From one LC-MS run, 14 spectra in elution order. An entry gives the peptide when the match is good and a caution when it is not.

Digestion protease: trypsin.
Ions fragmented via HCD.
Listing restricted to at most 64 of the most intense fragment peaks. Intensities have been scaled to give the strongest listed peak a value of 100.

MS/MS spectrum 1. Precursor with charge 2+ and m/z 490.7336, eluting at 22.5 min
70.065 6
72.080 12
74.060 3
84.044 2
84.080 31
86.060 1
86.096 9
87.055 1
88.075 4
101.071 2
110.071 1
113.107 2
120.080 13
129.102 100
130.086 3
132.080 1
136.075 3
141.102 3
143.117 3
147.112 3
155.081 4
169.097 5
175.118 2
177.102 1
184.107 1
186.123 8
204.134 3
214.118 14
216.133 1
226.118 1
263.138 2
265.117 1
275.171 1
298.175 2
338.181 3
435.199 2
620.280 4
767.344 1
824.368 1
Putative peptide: [Carbamidomethyl]-VGFGQC[Carbamidomethyl]AGK, 0.90
Mods: carbamidomethylation on the N-terminus and carbamidomethylation on C6 | Error: -1.9 ppm | Explained intensity: 76% | Measured neutral mass: 979.453 Da
Ion assignments:
- Imm-V, 72.080
- Imm-Q-NH3, 84.044
- Imm-K-NH3, 84.080
- Imm-Q, 101.071
- Imm-F, 120.080
- a1, 129.102
- y1-NH3, 130.086
- y1, 147.112
- a2, 186.123
- y2, 204.134
- b2, 214.118
- y3, 275.171
- y4, 435.199
- y6, 620.280
- y7, 767.344
- y8, 824.368

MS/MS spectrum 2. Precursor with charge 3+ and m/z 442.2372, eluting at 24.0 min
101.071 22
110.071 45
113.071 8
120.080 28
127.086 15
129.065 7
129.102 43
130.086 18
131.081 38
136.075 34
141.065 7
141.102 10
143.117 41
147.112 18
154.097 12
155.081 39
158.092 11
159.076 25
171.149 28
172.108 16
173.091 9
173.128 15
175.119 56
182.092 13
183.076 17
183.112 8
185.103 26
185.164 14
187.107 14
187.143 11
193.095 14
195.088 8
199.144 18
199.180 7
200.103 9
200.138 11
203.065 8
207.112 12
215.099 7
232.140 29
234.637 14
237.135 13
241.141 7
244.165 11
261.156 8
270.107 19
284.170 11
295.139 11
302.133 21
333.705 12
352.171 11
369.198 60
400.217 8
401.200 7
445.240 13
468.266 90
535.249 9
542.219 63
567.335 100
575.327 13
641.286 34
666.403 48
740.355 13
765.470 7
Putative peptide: QASASDVVVVHGR, 0.99
Mods: none | Error: +0.2 ppm | Explained intensity: 65% | Measured neutral mass: 1323.690 Da | Termini: one end was not made by the enzyme
Ion assignments:
- a1, 101.071
- Imm-H, 110.071
- int AS-CO, 131.081
- int AS-H2O, 141.065
- y1-NH3, 158.092
- int AS, 159.076
- int VV-CO, 171.149
- a2, 172.108
- y1, 175.119
- b2-H2O, 182.092
- b2-NH3, 183.076
- y3++, 185.103
- int HG, 195.088
- int VV, 199.144
- b2, 200.103
- int SD, 203.065
- y2, 232.140
- y4++, 234.637
- int VH, 237.135
- b3-NH3, 270.107
- y5++, 284.170
- int SDV, 302.133
- y6++, 333.705
- y3-NH3, 352.171
- y3, 369.198
- int SDVV, 401.200
- y4, 468.266
- b6-H2O, 542.219
- y5, 567.335
- b7-H2O, 641.286
- y6, 666.403
- b8-H2O, 740.355
- y7, 765.470

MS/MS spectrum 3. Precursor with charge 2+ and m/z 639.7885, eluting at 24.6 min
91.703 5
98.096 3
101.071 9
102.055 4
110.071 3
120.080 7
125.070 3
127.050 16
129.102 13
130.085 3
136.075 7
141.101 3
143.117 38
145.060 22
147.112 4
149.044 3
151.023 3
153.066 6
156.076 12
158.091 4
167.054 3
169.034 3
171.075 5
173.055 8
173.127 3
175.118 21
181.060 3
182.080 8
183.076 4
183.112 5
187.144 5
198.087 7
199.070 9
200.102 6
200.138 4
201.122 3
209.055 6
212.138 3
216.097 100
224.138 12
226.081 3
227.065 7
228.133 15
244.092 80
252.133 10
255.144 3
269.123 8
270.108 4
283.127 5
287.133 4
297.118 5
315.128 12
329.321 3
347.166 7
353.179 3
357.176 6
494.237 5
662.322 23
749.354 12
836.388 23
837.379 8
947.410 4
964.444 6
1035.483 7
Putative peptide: [Carbamidomethyl]-DAAQSSPAFGDR, 0.75; else D[Carbamidomethyl]AAQSSPAFGDR, 0.10
Localization is not certain.
Measured neutral mass: 1277.562 Da
Ion assignments for the leading candidate:
- Imm-Q, 101.071
- Imm-F, 120.080
- a1, 145.060
- y1-NH3, 158.091
- b1, 173.055
- y1, 175.118
- int AQ, 200.102
- a2, 216.097
- b2-H2O, 226.081
- b2, 244.092
- a3, 287.133
- b3-H2O, 297.118
- b3, 315.128
- y3, 347.166
- y4, 494.237
- y6, 662.322
- y7, 749.354
- y8, 836.388
- y9-NH3, 947.410
- y9, 964.444
- y10, 1035.483

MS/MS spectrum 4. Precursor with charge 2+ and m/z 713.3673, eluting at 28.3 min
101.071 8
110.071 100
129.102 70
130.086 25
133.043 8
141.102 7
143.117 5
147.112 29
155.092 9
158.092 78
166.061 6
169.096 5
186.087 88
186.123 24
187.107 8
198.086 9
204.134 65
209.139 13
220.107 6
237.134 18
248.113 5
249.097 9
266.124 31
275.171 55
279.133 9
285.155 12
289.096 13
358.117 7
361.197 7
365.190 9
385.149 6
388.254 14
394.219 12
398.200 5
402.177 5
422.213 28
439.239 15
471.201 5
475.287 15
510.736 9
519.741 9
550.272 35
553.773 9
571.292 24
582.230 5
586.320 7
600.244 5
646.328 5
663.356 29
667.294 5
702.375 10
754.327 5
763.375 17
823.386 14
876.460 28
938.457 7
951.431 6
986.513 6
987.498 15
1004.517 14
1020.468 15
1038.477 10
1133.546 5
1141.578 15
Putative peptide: [Carbamidomethyl]-GAVHQLC[Carbamidomethyl]QSLAGK, 0.70
Measured neutral mass: 1424.720 Da
Ion assignments:
- Imm-Q, 101.071
- Imm-H, 110.071
- y1-H2O, 129.102
- y1-NH3, 130.086
- Imm-C(cam), 133.043
- y1, 147.112
- a2, 158.092
- b2, 186.087
- y2-H2O, 186.123
- y2-NH3, 187.107
- y2, 204.134
- int VH-CO, 209.139
- int VH, 237.134
- int HQ, 266.124
- y3, 275.171
- b3, 285.155
- int C[Carbamidomethyl]Q, 289.096
- int VHQ, 365.190
- y4, 388.254
- a4, 394.219
- int QLC[Carbamidomethyl], 402.177
- b4, 422.213
- y5, 475.287
- b9-H2O++, 510.736
- b9++, 519.741
- b5, 550.272
- y10++, 571.292
- y6-NH3, 586.320
- b6-NH3, 646.328
- b6, 663.356
- y7, 763.375
- b7, 823.386
- y8, 876.460
- y9-H2O, 986.513
- y9-NH3, 987.498
- y9, 1004.517
- b9-H2O, 1020.468
- b9, 1038.477
- b10-H2O, 1133.546
- y10, 1141.578

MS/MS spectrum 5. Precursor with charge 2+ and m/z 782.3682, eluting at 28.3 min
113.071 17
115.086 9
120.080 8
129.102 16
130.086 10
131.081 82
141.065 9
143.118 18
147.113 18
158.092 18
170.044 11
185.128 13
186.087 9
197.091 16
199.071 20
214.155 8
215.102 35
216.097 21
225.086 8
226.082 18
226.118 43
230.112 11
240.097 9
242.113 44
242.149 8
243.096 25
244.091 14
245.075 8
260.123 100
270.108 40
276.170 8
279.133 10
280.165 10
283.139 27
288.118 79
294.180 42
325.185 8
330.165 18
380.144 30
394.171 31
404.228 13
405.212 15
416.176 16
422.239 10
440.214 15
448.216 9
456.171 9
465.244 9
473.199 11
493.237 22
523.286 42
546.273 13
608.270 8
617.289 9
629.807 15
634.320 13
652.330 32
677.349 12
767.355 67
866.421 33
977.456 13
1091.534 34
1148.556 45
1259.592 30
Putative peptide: [Carbamidomethyl]-TEQGPQVDETQFK, 0.70
Measured neutral mass: 1562.722 Da
Ion assignments:
- Imm-F, 120.080
- y1-H2O, 129.102
- y1-NH3, 130.086
- a1, 131.081
- y1, 147.113
- int QG-CO, 158.092
- int QG, 186.087
- int VD, 215.102
- int PQ, 226.118
- int TQ, 230.112
- int DE, 245.075
- a2, 260.123
- b2-H2O, 270.108
- y2-H2O, 276.170
- int QGP, 283.139
- b2, 288.118
- y2, 294.180
- int PQV, 325.185
- y3-H2O, 404.228
- y3-NH3, 405.212
- b3, 416.176
- y3, 422.239
- int PQVD, 440.214
- b4-NH3, 456.171
- b4, 473.199
- y4, 523.286
- y9++, 546.273
- y11-H2O++, 629.807
- y5-H2O, 634.320
- y5, 652.330
- y6, 767.355
- y7, 866.421
- y8-NH3, 977.456
- y9, 1091.534
- y10, 1148.556
- y11-NH3, 1259.592

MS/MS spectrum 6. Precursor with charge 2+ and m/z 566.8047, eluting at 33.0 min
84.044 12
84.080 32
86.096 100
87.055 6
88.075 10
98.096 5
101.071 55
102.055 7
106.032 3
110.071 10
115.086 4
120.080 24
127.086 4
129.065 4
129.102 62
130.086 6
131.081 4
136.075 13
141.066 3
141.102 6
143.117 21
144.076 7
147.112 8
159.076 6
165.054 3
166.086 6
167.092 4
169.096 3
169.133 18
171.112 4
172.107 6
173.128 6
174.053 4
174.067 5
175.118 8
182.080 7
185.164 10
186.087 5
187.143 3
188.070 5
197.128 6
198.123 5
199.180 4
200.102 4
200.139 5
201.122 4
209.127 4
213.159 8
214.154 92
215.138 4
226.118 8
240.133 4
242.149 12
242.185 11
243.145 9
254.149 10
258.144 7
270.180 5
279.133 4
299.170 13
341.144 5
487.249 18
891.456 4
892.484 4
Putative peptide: [Carbamidomethyl]-AIGVTFPQDK, 0.40
Measured neutral mass: 1131.595 Da
Ion assignments:
- Imm-Q-NH3, 84.044
- Imm-K-NH3, 84.080
- Imm-L/I, 86.096
- a1, 101.071
- Imm-F, 120.080
- b1, 129.065
- y1-H2O, 129.102
- y1-NH3, 130.086
- int IG-CO, 143.117
- y1, 147.112
- int IG, 171.112
- int VT-CO, 173.128
- int PQ-CO, 198.123
- int VT, 201.122
- a2, 214.154
- int PQ, 226.118
- int GVT-H2O, 240.133
- b2, 242.149
- int GVT, 258.144
- int IGV, 270.180
- b3, 299.170
- int PQD, 341.144
- y4, 487.249
- y8, 891.456

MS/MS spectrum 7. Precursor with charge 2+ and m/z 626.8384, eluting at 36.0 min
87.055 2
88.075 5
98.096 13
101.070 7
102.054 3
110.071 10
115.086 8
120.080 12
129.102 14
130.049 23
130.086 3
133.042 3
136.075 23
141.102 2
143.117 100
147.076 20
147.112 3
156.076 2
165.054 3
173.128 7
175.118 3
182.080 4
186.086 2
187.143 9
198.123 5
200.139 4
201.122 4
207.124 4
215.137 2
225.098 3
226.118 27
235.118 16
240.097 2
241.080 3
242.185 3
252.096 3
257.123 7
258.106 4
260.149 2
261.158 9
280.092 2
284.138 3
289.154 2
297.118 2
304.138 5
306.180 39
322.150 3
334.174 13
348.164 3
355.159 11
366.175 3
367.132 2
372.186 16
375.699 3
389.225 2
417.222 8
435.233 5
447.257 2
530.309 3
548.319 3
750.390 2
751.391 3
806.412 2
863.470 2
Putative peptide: [Carbamidomethyl]-IYLPHSLPQQ, 0.30
Measured neutral mass: 1251.662 Da
Ion assignments:
- Imm-Q, 101.070
- Imm-H, 110.071
- y1-NH3, 130.049
- Imm-Y, 136.075
- a1, 143.117
- y1, 147.076
- int SL-CO, 173.128
- int PQ-CO, 198.123
- int SL, 201.122
- int PH-CO, 207.124
- int HS, 225.098
- int PQ, 226.118
- int PH, 235.118
- y2-H2O, 257.123
- y2-NH3, 258.106
- int PHS-H2O, 304.138
- a2, 306.180
- int PHS, 322.150
- b2, 334.174
- y3-NH3, 355.159
- y3, 372.186
- b6-H2O++, 375.699
- int LPHS, 435.233
- b3, 447.257
- b6-H2O, 750.390
- y7, 806.412
- b7-H2O, 863.470

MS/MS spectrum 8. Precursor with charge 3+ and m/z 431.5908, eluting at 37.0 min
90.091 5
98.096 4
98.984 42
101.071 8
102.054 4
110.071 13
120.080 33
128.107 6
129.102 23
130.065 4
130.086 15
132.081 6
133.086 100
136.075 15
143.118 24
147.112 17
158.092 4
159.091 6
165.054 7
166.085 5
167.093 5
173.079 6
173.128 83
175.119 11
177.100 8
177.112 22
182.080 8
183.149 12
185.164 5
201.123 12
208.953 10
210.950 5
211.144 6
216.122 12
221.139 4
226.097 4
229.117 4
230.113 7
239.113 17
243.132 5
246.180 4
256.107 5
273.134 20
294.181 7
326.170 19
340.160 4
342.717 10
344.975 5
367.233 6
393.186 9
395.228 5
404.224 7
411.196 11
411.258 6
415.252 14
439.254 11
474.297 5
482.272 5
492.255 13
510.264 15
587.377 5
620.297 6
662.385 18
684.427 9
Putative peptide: THTAVVPLDLVK, 0.99
Mods: none | Error: +0.5 ppm | Explained intensity: 21% | Measured neutral mass: 1291.751 Da | Termini: one end was not made by the enzyme
Ion assignments:
- Imm-H, 110.071
- y1-H2O, 129.102
- y1-NH3, 130.086
- y1, 147.112
- b2, 239.113
- y2, 246.180
- b3, 340.160
- y6++, 342.717
- b4-H2O, 393.186
- b4, 411.196
- a5, 482.272
- b5-H2O, 492.255
- b5, 510.264
- y5, 587.377
- y6, 684.427

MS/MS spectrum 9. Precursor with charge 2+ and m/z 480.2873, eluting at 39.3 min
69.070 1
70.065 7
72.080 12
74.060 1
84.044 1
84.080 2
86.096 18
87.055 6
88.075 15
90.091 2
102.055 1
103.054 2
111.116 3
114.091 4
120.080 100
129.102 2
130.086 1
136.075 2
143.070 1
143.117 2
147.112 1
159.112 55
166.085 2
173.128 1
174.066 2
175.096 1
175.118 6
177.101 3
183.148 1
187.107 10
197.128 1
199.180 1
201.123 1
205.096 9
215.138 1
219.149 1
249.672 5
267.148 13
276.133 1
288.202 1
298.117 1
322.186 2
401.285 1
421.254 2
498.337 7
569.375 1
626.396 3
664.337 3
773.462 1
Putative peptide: SVFGAPILR, 0.90
Mods: none | Error: +0.0 ppm | Explained intensity: 75% | Measured neutral mass: 958.560 Da | Termini: one end was not made by the enzyme
Ion assignments:
- Imm-P, 70.065
- Imm-V, 72.080
- Imm-L/I, 86.096
- Imm-F, 120.080
- a2, 159.112
- y1, 175.118
- int FG-CO, 177.101
- b2, 187.107
- int FG, 205.096
- y4++, 249.672
- int FGA, 276.133
- y2, 288.202
- y3, 401.285
- y4, 498.337
- y5, 569.375
- y6, 626.396
- y7, 773.462

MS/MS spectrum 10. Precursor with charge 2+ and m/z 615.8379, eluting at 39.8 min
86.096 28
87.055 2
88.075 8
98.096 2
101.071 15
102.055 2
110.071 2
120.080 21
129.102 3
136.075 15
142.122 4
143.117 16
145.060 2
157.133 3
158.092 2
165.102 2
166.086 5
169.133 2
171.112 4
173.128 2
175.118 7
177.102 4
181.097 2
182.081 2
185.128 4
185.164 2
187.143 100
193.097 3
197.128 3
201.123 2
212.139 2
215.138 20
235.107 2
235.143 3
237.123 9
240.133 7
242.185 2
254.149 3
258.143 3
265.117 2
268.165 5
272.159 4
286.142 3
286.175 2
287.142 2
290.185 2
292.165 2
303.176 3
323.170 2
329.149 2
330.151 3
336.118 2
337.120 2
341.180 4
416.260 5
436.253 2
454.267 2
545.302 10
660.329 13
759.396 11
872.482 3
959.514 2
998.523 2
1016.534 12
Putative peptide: TLGSLVDEIQR, 0.99
Mods: none | Error: -0.3 ppm | Explained intensity: 68% | Measured neutral mass: 1229.661 Da | Termini: one end was not made by the enzyme
Ion assignments:
- Imm-L/I, 86.096
- Imm-Q, 101.071
- Imm-E, 102.055
- int LG-CO, 143.117
- int GS, 145.060
- y1-NH3, 158.092
- int LG, 171.112
- int SL-CO, 173.128
- y1, 175.118
- a2, 187.143
- b2-H2O, 197.128
- int SL, 201.123
- b2, 215.138
- int LGS-H2O, 240.133
- b3-H2O, 254.149
- int LGS, 258.143
- b3, 272.159
- y2, 303.176
- b4-H2O, 341.180
- y3, 416.260
- b5-H2O, 454.267
- y4, 545.302
- y5, 660.329
- y6, 759.396
- y7, 872.482
- y8, 959.514
- y9-H2O, 998.523
- y9, 1016.534

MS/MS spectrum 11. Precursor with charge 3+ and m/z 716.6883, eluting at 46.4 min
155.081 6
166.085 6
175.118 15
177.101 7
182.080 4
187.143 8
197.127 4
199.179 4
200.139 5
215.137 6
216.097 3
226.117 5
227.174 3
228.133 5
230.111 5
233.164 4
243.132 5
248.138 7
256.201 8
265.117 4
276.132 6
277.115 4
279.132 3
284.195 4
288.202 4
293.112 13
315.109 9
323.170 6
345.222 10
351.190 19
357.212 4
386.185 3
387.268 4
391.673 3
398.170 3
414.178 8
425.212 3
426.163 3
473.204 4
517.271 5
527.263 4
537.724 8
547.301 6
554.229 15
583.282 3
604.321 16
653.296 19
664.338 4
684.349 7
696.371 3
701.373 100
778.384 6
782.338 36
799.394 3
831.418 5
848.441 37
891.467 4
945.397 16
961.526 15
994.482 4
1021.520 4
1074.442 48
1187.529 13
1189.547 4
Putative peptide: [Carbamidomethyl]-GSSHQVEYEILFPGC[Carbamidomethyl]VLR, 0.40; else GSSH[Carbamidomethyl]QVEYEILFPGC[Carbamidomethyl]VLR, 0.25
Localization is not certain.
Measured neutral mass: 2147.043 Da
Ion assignments for the leading candidate:
- int PG, 155.081
- y1, 175.118
- int IL-CO, 199.179
- int QV-CO, 200.139
- int EI-CO, 215.137
- int IL, 227.174
- int QV, 228.133
- int EI, 243.132
- int EY-CO, 265.117
- y2, 288.202
- int EY, 293.112
- int PGC[Carbamidomethyl], 315.109
- y6++, 351.190
- y3, 387.268
- b7++, 391.673
- int PGC[Carbamidomethyl]V, 414.178
- b8++, 473.204
- int PGC[Carbamidomethyl]VL, 527.263
- b9++, 537.724
- y4, 547.301
- b5, 554.229
- y5, 604.321
- b6, 653.296
- y6-NH3, 684.349
- y6, 701.373
- b7, 782.338
- y7-NH3, 831.418
- y7, 848.441
- b8, 945.397
- y8, 961.526
- b9, 1074.442
- b10, 1187.529

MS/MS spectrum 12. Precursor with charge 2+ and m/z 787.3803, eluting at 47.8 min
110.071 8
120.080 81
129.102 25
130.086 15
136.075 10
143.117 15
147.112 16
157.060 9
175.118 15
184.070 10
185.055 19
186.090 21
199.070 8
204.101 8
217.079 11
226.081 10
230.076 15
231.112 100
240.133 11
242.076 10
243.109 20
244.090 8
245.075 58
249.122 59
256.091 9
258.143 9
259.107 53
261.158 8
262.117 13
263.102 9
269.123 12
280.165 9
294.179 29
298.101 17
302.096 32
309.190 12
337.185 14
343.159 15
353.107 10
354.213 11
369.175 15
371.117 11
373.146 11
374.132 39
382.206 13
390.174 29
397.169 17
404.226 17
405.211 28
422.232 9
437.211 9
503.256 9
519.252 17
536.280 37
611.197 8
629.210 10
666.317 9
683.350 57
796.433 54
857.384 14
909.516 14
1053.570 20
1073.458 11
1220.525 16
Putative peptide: EFDEGSIIFNQFK, 0.99
Mods: none | Error: +0.0 ppm | Explained intensity: 61% | Measured neutral mass: 1572.746 Da | Termini: one end was not made by the enzyme
Ion assignments:
- Imm-F, 120.080
- y1-H2O, 129.102
- y1-NH3, 130.086
- y1, 147.112
- int DE-CO, 217.079
- int GSI-H2O, 240.133
- int NQ, 243.109
- int DE, 245.075
- a2, 249.122
- int GSI, 258.143
- b2-H2O, 259.107
- int IF, 261.158
- int FN, 262.117
- int FD, 263.102
- y2, 294.179
- int DEG, 302.096
- b3-H2O, 374.132
- int FNQ, 390.174
- y3-H2O, 404.226
- y3-NH3, 405.211
- y3, 422.232
- int IFNQ, 503.256
- y4-NH3, 519.252
- y4, 536.280
- y5-NH3, 666.317
- y5, 683.350
- y6, 796.433
- y7, 909.516
- y9, 1053.570

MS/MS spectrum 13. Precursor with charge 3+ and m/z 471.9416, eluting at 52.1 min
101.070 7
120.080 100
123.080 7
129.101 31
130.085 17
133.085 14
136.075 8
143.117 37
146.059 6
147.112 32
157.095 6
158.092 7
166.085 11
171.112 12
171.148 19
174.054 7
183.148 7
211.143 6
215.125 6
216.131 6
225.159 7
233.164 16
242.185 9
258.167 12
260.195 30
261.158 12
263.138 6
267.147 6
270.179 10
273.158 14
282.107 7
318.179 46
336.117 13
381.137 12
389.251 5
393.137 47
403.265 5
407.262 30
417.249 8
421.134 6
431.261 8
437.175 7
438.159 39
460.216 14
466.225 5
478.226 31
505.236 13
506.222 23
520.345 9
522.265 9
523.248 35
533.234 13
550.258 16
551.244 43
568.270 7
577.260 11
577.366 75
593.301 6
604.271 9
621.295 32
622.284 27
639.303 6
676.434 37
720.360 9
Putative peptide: QPD[Carbamidomethyl]GIAVVGIFLK, 0.25; else [Carbamidomethyl]-QPDGIAVVGIFLK, 0.15
Localization is not certain.
Measured neutral mass: 1412.803 Da
Ion assignments for the leading candidate:
- a1, 101.070
- Imm-F, 120.080
- y1-H2O, 129.101
- y1-NH3, 130.085
- int GI-CO, 143.117
- y1, 147.112
- int VG, 157.095
- int GI, 171.112
- int IF-CO, 233.164
- y2-H2O, 242.185
- y2, 260.195
- int IF, 261.158
- int AVV, 270.179
- int GIF, 318.179
- b3-NH3, 381.137
- y3-H2O, 389.251
- y3, 407.262
- int VGIF, 417.249
- int GIFL, 431.261
- b4-H2O, 437.175
- b4-NH3, 438.159
- y4, 520.345
- b5-H2O, 550.258
- b5-NH3, 551.244
- b5, 568.270
- y5, 577.366
- b6-H2O, 621.295
- b6-NH3, 622.284
- b6, 639.303
- y6, 676.434
- b7-H2O, 720.360

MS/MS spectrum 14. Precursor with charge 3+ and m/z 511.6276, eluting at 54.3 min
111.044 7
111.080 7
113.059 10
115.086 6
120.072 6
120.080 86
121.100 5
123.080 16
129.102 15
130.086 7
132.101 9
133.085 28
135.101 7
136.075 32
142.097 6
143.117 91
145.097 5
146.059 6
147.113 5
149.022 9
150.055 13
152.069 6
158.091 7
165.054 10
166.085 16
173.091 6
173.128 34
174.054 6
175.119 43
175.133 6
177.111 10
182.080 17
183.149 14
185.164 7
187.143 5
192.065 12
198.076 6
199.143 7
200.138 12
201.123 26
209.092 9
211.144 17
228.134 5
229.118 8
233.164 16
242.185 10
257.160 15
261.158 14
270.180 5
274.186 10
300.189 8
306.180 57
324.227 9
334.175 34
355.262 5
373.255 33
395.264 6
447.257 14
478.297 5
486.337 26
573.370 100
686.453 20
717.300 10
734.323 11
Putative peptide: [Carbamidomethyl]-IYIDDGLISLVVR, 0.70
Measured neutral mass: 1531.861 Da
Ion assignments:
- Imm-Y, 136.075
- a1, 143.117
- y1-NH3, 158.091
- int IS-CO, 173.128
- y1, 175.119
- int VV, 199.143
- int IS, 201.123
- int ID, 229.118
- y2-NH3, 257.160
- y2, 274.186
- int SLV, 300.189
- a2, 306.180
- b2, 334.175
- y3, 373.255
- b3, 447.257
- y4, 486.337
- y5, 573.370
- y6, 686.453
- b6, 734.323